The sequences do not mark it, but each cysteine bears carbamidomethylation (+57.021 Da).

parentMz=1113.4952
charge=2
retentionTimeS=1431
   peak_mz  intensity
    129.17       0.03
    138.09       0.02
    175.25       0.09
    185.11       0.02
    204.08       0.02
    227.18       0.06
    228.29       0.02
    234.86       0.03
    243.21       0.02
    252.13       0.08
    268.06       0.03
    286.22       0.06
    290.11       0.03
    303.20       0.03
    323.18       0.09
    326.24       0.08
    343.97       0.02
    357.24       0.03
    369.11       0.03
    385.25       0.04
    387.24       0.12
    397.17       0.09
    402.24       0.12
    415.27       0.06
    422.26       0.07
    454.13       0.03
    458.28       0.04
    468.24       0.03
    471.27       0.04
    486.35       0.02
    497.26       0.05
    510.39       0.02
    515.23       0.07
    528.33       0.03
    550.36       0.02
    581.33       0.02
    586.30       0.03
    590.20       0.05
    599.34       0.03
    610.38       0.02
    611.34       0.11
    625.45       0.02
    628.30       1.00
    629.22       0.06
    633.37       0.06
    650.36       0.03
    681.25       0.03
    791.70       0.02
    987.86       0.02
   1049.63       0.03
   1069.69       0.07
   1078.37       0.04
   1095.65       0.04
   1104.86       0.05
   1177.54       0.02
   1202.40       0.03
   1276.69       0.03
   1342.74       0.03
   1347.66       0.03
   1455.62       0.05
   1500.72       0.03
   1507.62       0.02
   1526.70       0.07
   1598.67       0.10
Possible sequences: no peptide assigned
Observed mass: 2224.976 Da

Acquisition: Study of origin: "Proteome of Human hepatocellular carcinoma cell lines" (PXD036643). Biological source: Homo sapiens. Proteomic profiling of nine commonly used hepatocellular carcinoma cell lines, with each cell line's digest fractionated by high-pH reversed-phase chromatography into six fractions and analysed by data-dependent LC-MS/MS. The aim is a proteome overview of the cell lines and a spectral library for DIA quantification. The runs here are the six fractions of one replicate of the HCCLM3 cell line. Conditions of this sample: run type: fraction series; strain: HCCLM3; material: cultured cells; health: hepatocellular carcinoma; medium: DMEM with 10% fetal bovine serum; extract: whole-cell lysate tryptic peptides, high-pH reversed-phase fractionated; fraction: 3. The enzyme used for digestion was trypsin. Instrument: Q Exactive HF; fragmentation: HCD. Fragment m/z values are accurate only to about 0.5.